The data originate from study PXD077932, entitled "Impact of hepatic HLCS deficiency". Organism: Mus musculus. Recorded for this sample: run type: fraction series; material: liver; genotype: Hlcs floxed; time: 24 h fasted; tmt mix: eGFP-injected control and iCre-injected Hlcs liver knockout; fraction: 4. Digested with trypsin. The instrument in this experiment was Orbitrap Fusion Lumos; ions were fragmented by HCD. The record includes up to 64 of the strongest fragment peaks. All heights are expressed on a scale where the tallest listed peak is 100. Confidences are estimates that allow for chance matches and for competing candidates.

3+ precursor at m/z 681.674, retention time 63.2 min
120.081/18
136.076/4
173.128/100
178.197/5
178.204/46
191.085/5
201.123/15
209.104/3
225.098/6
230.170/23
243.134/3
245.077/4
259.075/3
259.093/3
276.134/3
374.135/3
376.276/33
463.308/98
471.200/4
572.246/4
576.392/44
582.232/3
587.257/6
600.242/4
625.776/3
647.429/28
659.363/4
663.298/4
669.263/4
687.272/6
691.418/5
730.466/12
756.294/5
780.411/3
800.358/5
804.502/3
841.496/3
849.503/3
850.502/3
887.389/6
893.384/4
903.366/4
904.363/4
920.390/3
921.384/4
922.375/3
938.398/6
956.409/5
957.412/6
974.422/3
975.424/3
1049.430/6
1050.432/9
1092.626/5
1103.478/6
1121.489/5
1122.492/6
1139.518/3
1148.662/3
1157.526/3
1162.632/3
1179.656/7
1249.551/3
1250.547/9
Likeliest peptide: SIEDFAHSSFQM(+15.99)ALSK(+229.16)
Reliability: 99%
Mods: oxidation on M12 and a TMT 6/10/11-plex tag on K16
Molecular formula: C87[13C]4H140N21[15N]O29S
Theoretical neutral mass: 2041.9982 Da
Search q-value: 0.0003
Protein's organism: Mus musculus
Neutral mass: 2042.000 Da
Residues whose order the peaks leave open: S1-I2, E3-A6
Fragment ions:
y1	376.276
y2	463.308
y3	576.392
y4	647.429
b2	201.123
b6	663.298
b7	800.358
b8	887.389
b9	974.422
b10	1121.489
b11	1249.551
y5-CH4SO	730.466
y8-CH4SO	1092.626
y9-CH4SO	1179.656
b9-H2O	956.409
b10-H2O	1103.478
a2	173.128
AH internal	209.104
HS internal	225.098
IE internal	243.134
ED internal	245.077
FQ internal	276.134
DFAH internal	471.200
imm. F	120.081
cleaved tag	230.170
b9-H2O M+1	957.412
b9 M+1	975.424
b10 M+1	1122.492